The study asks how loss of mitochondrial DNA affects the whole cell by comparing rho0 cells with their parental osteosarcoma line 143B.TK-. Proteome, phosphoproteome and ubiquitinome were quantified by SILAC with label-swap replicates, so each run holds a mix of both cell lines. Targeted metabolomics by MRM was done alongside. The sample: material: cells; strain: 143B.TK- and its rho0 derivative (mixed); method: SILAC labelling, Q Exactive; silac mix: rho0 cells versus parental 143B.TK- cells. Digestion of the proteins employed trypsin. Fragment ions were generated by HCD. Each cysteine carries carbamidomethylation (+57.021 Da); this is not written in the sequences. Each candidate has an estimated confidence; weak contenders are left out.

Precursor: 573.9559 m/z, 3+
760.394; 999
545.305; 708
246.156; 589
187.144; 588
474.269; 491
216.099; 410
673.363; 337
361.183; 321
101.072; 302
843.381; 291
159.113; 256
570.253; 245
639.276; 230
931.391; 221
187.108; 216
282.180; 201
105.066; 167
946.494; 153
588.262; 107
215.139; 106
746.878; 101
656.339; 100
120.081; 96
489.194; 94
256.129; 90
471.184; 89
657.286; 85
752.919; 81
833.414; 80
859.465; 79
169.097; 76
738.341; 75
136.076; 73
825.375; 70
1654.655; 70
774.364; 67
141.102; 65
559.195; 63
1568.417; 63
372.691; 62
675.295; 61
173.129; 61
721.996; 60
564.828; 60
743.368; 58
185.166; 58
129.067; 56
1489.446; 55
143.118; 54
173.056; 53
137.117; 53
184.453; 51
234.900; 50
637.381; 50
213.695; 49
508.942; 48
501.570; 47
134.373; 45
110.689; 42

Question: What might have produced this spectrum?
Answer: N[Deamidated]GSQTVSVSVSQALDAR [confident]

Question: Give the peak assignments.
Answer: 246.156 [y2+], 361.183 [y3+], 474.269 [y4+], 545.305 [y5+], 673.363 [y6+], 760.394 [y7+], 859.465 [y8+], 946.494 [y9+], 173.056 [b2+], 489.194 [b5+], 588.262 [b6+], 675.295 [b7+], 774.364 [b8+], 656.339 [y6-NH3+], 743.368 [y7-NH3+], 471.184 [b5-H2O+], 570.253 [b6-H2O+], 657.286 [b7-H2O+], 843.381 [b9-H2O+], 159.113 [internal VS-CO], 169.097 [internal VS-H2O], 187.108 [internal VS], 216.099 [internal SQ], 101.072 [immonium Q]

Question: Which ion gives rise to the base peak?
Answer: At m/z 760.394 the ion is y7+, which denotes the last 7 residues (SQALDAR), charge 1+.

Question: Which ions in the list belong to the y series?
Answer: y2, y3, y4, y5, y6, y7, y8 and y9.

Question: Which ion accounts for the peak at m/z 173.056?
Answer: Ion b2+ is the peak at m/z 173.056: the first 2 residues (NG), charge 1+.